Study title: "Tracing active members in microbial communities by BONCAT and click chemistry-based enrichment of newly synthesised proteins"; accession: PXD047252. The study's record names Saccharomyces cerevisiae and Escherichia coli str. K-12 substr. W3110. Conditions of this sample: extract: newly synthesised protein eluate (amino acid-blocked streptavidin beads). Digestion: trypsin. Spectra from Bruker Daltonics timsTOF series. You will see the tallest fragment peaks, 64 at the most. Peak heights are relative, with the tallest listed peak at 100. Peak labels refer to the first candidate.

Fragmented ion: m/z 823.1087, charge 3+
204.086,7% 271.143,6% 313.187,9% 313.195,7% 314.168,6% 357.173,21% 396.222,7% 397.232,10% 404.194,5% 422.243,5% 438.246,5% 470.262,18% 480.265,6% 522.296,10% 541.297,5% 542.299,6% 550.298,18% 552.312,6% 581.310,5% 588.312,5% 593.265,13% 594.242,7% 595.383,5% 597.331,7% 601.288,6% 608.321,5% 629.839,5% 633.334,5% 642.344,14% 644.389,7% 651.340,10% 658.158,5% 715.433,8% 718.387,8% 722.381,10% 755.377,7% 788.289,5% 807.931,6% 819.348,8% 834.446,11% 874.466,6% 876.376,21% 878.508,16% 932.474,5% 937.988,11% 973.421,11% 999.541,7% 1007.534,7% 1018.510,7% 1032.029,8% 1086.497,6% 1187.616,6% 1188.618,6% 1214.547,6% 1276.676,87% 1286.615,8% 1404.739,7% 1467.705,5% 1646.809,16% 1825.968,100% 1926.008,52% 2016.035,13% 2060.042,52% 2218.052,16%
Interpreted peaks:
- 644.389: y6+
- 715.433: y7+ +A
- 878.508: y8+ +Y
- 1007.534: y9+ +E
- 1276.676: y12+ +PAT
- 1404.739: y14+ +GA
- 1825.968: y18+
- 999.541: y20++ +AT
- 357.173: b3+ +DIQ
- 470.262: b4+ +L
- 541.297: b5+ +A
- 642.344: b6+ +T
- 581.310: y11-H2O++
- 629.839: y12-H2O++
- 807.931: y16-NH3++
- 722.381: b7-NH3+
- 313.187: internal QLA
- 314.168: internal LAE
- 550.298: internal PPQVGA
Top hit: DIQLATPPQVGAPATEYAALAELK - highly likely, 90%
Formula: C111H179N27O36; Monoisotopic mass: 2466.3006 Da; Intensity explained: 45%; Bonds covered: 10 of 23; From protein: Glycine dehydrogenase (decarboxylating) (gcvP, Q8XD33); Protein's organism: Escherichia coli; Order taken from the database: D1-Q3, P7-V10, G11-A12, P13-T15, A19-K24